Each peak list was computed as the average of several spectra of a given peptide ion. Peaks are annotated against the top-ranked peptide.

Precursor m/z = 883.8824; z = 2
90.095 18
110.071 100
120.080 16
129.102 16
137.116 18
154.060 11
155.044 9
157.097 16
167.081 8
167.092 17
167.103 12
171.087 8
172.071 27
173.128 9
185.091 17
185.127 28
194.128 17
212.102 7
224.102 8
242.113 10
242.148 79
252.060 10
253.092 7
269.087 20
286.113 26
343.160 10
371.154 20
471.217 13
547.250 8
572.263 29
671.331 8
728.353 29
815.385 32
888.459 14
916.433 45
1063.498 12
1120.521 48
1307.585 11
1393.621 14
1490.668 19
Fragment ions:
b2+ 172.071
b3+ 286.113
y11-H2O++ 547.250
b2-H2O+ 154.060
b2-NH3+ 155.044
b3-NH3+ 269.087
Imm-F 120.080
Matches:
1. NGNPSGEGFTSGVTNN[Deamidated]GR[Deamidated] - low, 40%
2. NGNPSGEGFTSGVTN[Deamidated]NGR[Deamidated] - very low, 10%
3. NGNPSGEGFTSGVTN[Deamidated]N[Deamidated]GR - very low, 5%

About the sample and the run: The biological material was derived from Escherichia coli. Method used for fragmentation: HCD.